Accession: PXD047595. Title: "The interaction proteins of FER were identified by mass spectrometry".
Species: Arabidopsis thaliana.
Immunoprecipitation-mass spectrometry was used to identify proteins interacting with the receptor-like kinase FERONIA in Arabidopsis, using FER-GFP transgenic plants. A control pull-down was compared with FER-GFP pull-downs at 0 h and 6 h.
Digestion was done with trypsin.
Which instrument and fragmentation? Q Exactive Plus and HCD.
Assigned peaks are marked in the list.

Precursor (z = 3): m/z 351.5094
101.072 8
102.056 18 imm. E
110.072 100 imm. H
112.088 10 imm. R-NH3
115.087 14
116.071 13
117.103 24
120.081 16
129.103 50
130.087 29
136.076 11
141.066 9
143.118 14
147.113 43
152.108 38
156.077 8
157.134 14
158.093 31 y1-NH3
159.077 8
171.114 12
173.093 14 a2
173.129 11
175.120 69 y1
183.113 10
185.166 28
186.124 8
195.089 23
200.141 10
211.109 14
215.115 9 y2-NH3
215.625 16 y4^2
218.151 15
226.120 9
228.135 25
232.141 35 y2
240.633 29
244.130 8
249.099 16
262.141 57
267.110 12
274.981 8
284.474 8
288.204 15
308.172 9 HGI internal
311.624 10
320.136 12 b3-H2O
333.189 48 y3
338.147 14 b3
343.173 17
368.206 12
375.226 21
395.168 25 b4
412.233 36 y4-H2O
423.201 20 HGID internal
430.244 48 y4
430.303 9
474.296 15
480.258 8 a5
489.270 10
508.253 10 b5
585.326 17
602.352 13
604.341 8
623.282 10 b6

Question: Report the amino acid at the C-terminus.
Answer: R, that is, arginine.

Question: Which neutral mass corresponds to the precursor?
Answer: Mass (neutral) 1051.506 Da, computed as (m/z − 1.00728) × 3.

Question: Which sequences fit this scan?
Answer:
1. AEHGIDPTGR | 0.99

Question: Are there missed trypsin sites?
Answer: Zero.

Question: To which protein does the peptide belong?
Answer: Tubulin beta-3 chain (TUBB3, Q9ASR0), residues 26 to 35 (shared; other genes: 3).

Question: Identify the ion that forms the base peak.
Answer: What appears at m/z 110.072 is imm. H, namely the immonium ion of histidine.